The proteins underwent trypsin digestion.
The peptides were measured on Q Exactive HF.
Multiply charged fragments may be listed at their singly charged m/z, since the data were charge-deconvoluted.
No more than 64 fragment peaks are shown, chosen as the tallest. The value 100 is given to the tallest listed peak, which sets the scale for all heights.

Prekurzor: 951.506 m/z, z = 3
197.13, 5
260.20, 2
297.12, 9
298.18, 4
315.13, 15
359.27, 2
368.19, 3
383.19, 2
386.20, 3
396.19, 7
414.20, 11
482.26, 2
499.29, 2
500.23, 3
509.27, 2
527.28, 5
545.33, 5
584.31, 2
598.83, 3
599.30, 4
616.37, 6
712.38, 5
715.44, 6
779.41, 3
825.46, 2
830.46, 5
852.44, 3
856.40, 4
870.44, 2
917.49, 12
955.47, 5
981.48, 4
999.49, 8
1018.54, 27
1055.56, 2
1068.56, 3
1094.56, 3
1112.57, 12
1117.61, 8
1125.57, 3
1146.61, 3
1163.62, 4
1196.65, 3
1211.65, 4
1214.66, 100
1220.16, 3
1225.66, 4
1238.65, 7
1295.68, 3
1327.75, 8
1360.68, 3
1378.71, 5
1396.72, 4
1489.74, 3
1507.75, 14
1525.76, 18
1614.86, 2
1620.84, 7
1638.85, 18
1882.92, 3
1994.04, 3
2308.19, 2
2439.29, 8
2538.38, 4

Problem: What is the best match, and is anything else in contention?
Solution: EGQVIGYLHQLGTELPVTSDVAGEVLK, 99%

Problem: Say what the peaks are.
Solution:
197.13 PV internal
260.20 y2
297.12 b3-H2O
298.18 PVT internal
315.13 b3
359.27 y3
386.20 a4
396.19 b4-H2O
414.20 b4
499.29 a5
500.23 PVTSD internal
509.27 b5-H2O
527.28 b5
545.33 y5
598.83 y12-H2O²⁺
599.30 PVTSDV internal
616.37 y6
715.44 y7
830.46 y8
917.49 y9
1018.54 y10
1117.61 y11
1125.57 b10
1163.62 y22²⁺
1196.65 y12-H2O
1211.65 y23-NH3²⁺
1214.66 y12
1220.16 y23²⁺
1238.65 b11
1295.68 b12
1327.75 y13
1378.71 b13-H2O
1396.72 b13
1507.75 b14-H2O
1525.76 b14
1614.86 y16
1620.84 b15-H2O
1638.85 b15
2308.19 b22
2538.38 y24

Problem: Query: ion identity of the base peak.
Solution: mz=1214.66; ion=y12; description=the last 12 residues (PVTSDVAGEVLK), charge 1+

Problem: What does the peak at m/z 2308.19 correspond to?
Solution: m/z 2308.19 is assigned as b22, that is, the first 22 residues (EGQVIGYLHQLGTELPVTSDVA), charge 1+.

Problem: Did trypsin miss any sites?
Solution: Zero missed sites.